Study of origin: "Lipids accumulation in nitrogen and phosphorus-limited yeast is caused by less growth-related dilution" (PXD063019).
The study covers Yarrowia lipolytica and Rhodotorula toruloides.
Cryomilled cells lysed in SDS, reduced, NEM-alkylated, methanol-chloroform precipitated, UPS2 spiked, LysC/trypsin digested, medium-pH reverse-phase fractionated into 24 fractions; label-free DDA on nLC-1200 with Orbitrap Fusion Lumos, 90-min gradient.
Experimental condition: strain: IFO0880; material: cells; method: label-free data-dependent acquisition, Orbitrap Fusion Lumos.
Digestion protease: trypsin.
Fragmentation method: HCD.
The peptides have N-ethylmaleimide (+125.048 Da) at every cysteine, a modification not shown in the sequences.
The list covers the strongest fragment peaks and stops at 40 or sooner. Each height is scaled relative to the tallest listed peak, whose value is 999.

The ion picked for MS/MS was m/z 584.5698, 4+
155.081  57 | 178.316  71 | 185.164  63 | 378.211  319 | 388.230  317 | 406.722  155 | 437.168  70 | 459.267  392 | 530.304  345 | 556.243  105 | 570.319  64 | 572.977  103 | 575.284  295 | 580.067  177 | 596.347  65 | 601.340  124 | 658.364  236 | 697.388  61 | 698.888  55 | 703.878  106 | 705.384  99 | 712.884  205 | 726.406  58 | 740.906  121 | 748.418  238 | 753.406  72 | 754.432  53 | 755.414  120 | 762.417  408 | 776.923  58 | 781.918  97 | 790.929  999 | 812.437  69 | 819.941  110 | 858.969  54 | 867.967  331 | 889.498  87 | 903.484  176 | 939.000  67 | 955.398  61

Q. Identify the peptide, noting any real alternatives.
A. RPLGATTGTAGRPSTVGPGAAAGGVR
ID confidence: 99%
Could also be: none in contention

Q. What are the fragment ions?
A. internal-GP at 155.081; y9++ at 378.211; y4+ at 388.230; y10++ at 406.722; y5+ at 459.267; y6+ at 530.304; b12++ at 570.319; precursor-H2O++++ at 580.067; b6+ at 596.347; y7+ at 601.340; y8+ at 658.364; b15-H2O++ at 703.878; y16++ at 705.384; b15++ at 712.884; y17++ at 740.906; b16-H2O++ at 753.406; y9+ at 755.414; b16++ at 762.417; b17-H2O++ at 781.918; b17++ at 790.929; y10+ at 812.437; y19++ at 819.941; b19-H2O++ at 858.969; b19++ at 867.967; b20++ at 903.484; b21++ at 939.000

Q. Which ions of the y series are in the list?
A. y4, y5, y6, y7, y8, y9, y10, y16, y17 and y19.

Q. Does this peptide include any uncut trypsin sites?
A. Count: 0.